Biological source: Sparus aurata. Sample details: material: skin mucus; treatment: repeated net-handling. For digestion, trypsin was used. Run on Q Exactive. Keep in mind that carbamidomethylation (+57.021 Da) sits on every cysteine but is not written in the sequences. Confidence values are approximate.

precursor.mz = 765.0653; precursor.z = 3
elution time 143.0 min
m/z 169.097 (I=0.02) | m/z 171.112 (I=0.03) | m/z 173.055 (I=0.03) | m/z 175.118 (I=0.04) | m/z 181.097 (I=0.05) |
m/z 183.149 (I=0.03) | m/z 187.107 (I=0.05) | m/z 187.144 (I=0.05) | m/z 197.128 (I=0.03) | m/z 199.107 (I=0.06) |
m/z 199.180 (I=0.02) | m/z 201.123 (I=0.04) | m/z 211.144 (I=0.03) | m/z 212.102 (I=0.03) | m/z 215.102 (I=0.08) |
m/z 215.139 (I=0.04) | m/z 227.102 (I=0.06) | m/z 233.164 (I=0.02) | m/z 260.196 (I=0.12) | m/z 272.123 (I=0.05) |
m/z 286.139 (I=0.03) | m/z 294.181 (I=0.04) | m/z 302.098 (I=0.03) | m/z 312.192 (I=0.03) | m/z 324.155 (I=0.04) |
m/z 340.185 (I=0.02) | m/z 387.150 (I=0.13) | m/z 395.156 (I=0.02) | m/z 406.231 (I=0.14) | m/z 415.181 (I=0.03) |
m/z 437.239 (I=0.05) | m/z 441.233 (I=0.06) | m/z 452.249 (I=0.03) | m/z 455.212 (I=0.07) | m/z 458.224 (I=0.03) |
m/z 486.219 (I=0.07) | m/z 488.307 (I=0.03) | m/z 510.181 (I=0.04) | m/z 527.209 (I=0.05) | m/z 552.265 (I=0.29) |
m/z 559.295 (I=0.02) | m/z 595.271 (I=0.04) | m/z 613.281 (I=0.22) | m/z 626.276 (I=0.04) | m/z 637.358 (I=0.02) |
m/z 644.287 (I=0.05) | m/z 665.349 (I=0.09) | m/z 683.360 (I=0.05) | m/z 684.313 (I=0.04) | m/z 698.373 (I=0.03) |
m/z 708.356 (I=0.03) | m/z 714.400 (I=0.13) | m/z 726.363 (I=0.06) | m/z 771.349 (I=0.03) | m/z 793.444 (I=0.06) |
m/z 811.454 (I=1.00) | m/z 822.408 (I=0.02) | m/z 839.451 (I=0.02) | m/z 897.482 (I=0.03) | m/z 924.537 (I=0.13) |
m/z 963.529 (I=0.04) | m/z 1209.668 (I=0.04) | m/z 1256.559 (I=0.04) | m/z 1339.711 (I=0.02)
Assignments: 260.196 [y2], 488.307 [y4], 714.400 [y6], 811.454 [y7], 406.231 [y7^2], 924.537 [y8], 1209.668 [y11], 173.055 [b2], 272.123 [b3], 387.150 [b4], 486.219 [b5], 644.287 [b7], 1256.559 [b13], 793.444 [y7-H2O], 626.276 [b7-H2O], 458.224 [a5], 169.097 [int. AP], 171.112 [int. PT-CO], 181.097 [int. PT-H2O], 183.149 [int. IP-CO], 187.107 [int. VS], 187.144 [int. TI-CO], 197.128 [int. TI-H2O], 199.107 [int. PT], 211.144 [int. IP], 215.102 [int. DV], 215.139 [int. TI], 227.102 [int. PE], 286.139 [int. GDI], 294.181 [int. PTI-H2O], 302.098 [int. EGD], 312.192 [int. PTI], 324.155 [int. PPE], 340.185 [int. PEL], 415.181 [int. IEGD], 437.239 [int. IPPE], 441.233 [int. PTIE], 455.212 [int. PELD], 552.265 [int. PPELD], 613.281 [int. PTIEGD], 665.349 [int. PPELDI]
Hits:
1) GDVDVSAPTIEGDIIPPELDIK | 99%
Modified residues: none
Bonds covered: 12 of 21
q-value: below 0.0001
From protein: AHNAK nucleoprotein (AHNAK, A0A671VWS5)
Protein positions: 841-862
Organism: Sparus aurata